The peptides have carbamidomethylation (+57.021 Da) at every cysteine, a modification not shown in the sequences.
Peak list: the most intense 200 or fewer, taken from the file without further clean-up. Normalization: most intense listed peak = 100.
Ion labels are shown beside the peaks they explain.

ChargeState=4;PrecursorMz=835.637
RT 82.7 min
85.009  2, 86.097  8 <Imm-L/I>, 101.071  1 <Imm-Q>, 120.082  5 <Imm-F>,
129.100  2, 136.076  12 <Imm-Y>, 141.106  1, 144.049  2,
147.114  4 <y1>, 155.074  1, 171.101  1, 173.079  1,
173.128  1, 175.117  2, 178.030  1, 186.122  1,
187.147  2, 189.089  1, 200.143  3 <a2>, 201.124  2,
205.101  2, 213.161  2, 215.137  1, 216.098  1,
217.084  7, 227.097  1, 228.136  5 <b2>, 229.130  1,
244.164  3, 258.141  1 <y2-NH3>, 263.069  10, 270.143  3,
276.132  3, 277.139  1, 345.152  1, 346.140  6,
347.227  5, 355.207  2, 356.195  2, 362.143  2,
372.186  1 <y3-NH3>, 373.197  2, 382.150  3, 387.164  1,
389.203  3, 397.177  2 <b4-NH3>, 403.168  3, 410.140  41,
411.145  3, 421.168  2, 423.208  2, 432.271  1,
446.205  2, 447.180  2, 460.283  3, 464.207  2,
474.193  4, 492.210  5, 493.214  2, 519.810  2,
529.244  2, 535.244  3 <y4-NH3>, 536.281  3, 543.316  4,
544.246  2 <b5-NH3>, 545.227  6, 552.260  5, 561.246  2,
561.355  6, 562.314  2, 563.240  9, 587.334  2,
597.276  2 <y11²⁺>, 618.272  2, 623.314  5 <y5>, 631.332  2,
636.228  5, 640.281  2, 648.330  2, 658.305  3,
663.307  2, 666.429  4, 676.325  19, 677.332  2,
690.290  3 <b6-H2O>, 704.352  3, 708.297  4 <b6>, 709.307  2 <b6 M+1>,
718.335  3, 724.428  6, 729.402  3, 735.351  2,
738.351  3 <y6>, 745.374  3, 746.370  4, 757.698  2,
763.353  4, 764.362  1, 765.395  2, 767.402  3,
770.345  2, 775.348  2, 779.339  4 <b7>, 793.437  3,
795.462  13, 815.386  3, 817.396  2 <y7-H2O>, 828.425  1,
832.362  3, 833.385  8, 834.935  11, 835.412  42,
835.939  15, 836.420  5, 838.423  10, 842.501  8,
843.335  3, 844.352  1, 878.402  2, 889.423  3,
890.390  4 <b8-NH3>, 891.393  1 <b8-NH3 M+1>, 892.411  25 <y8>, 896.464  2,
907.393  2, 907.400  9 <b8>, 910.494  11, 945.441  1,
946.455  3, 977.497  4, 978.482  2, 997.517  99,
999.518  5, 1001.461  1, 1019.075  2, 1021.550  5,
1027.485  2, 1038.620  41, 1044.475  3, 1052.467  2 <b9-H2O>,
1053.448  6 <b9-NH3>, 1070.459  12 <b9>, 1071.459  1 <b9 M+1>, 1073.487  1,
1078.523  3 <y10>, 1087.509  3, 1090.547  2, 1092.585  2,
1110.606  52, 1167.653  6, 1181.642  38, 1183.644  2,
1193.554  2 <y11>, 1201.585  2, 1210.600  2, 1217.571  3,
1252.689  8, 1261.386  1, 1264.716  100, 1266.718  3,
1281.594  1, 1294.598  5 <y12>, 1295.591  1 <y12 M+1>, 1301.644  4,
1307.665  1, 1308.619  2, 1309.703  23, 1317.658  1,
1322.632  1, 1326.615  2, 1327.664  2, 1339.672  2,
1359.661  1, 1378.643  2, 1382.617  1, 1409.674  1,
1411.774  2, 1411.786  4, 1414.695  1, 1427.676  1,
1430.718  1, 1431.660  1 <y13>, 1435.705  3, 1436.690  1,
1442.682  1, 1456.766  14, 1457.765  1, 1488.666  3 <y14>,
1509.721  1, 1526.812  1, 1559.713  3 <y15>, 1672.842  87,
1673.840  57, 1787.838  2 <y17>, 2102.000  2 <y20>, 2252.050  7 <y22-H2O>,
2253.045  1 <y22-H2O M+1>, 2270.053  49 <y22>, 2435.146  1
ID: NLADFM[Oxidation]AQYPATNVEVAGHTDSVGPDAYNQK (very likely, 90%)
Calculated monoisotopic mass: 3338.5150 Da
Intensity explained: 17%
Bond coverage: 17 of 30
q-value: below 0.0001
Order not shown by the fragments: N1-L2, A3-M6, P10-A11, T12-V14, E15-V16, S22-V23, G24-P25, A27-Q30

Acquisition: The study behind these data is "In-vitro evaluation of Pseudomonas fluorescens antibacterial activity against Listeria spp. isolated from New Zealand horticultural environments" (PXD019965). The analysed material came from Pseudomonas fluorescens. Experimental condition: material: cells; medium: BHI broth; time: 24 h growth; extract: whole-cell lysate, tryptic digest. Proteins were cut into peptides with trypsin. The data come from TripleTOF 6600.